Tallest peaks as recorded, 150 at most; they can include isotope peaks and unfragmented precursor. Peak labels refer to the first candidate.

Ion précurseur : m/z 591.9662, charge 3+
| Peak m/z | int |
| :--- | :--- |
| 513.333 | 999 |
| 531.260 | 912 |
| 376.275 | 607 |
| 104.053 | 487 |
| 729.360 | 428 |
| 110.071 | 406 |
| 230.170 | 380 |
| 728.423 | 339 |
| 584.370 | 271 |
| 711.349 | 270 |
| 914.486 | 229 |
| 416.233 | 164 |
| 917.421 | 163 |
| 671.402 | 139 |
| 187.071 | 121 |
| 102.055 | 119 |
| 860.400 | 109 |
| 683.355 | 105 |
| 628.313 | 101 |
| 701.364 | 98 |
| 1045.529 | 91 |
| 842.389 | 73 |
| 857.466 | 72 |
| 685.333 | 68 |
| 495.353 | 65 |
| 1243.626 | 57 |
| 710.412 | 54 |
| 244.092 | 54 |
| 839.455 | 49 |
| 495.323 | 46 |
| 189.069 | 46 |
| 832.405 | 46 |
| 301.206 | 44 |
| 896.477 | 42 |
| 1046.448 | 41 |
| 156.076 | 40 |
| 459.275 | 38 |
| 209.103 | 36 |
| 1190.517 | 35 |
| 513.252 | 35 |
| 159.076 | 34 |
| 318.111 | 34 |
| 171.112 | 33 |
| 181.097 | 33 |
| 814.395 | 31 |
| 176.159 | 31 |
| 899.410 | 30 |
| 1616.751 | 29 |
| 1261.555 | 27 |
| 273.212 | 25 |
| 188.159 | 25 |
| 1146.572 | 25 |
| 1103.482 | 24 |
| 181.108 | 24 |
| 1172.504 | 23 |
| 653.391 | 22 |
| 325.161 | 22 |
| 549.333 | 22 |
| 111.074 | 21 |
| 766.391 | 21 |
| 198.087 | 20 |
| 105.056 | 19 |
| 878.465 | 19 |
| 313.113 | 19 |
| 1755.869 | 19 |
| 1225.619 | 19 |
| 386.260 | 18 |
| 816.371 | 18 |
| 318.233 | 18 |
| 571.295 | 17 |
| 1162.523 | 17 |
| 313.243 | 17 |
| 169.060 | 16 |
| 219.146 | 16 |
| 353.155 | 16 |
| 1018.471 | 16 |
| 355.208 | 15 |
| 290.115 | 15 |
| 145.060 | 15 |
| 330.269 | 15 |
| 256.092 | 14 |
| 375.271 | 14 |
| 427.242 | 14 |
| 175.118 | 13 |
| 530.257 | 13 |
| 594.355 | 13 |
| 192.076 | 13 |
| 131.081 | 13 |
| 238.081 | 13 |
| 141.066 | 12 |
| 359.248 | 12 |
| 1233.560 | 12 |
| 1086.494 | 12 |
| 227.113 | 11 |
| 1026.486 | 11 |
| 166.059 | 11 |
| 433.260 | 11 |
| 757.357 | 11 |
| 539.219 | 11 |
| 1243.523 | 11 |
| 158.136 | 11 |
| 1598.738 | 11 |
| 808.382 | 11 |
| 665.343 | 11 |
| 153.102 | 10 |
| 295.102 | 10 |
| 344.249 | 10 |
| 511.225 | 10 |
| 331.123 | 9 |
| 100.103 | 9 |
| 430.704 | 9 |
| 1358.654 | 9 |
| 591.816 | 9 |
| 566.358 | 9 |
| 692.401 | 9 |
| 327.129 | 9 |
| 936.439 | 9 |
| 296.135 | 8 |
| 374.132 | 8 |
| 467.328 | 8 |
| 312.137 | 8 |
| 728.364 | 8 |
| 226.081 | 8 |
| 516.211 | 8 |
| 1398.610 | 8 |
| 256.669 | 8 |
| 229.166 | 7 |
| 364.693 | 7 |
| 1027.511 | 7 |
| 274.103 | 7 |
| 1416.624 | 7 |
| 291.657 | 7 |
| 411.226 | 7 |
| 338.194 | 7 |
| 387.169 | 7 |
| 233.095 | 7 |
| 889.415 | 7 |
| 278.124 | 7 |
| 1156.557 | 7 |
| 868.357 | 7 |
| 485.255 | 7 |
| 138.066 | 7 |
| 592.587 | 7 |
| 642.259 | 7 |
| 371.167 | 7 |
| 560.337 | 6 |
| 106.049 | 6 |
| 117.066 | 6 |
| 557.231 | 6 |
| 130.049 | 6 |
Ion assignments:
376.28  y1 +K[TMT6plex]
513.33  y2 +H
584.37  y3 +A
671.40  y4 +S
728.42  y5 +G
857.47  y6 +E
914.49  y7 +G
1045.53  y8 +M
1146.57  y9 +T
1243.63  y10 +P
1358.65  y11 +D
301.21  b1 +[TMT6plex]-A
416.23  b2 +D
531.26  b3 +D
628.31  b4 +P
729.36  b5 +T
860.40  b6 +M
917.42  b7 +G
1103.48  b9 +EG
1190.52  b10 +S
1261.56  b11 +A
1398.61  b12 +H
359.25  y1-17
495.32  y2-18
566.36  y3-18
653.39  y4-18
710.41  y5-18
839.46  y6-18
896.48  y7-18
1027.51  y8-18
1225.62  y10-18
513.25  b3-18
711.35  b5-18
842.39  b6-18
899.41  b7-18
1172.50  b10-18
273.21  a1
701.36  a5
832.41  a6
1162.52  a10
1233.56  a11
117.07  internal GS-28
131.08  internal SA-28
141.07  internal SA-18
145.06  internal GS
159.08  internal SA
169.06  internal GE-18
181.11  internal AH-28
187.07  internal GE
189.07  internal MG
209.10  internal AH
226.08  internal GEG-18
233.10  internal TM
244.09  internal GEG
256.09  internal EGS-18
274.10  internal EGS
278.12  internal SAH-18
290.12  internal TMG
296.14  internal SAH
318.11  internal MGE
331.12  internal GEGS
353.16  internal GSAH
387.17  internal PTMG
516.21  internal PTMGE
102.06  imm(E)
104.05  imm(M)
110.07  imm(H)
230.17  cleaved tag
105.06  imm(M) iso1
111.07  imm(H) iso1
ID: [TMT6plex]-ADDPTMGEGSAHK[TMT6plex] (confidence 0.99)
Chemical formula: C68[13C]8H122N18[15N]2O26S; Theoretical neutral mass: 1772.8769 Da; Precursor mass error: -0.1 ppm; Explained intensity: 85%; Bond coverage: 12 of 12; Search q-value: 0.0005; Species: Nematostella vectensis; Observed mass: 1772.877 Da

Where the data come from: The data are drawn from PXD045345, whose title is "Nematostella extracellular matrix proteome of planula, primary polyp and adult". Taxon: Nematostella vectensis. Experimental condition: material: decellularized mesoglea (extracellular matrix). The digestion used trypsin. Instrument = Q Exactive.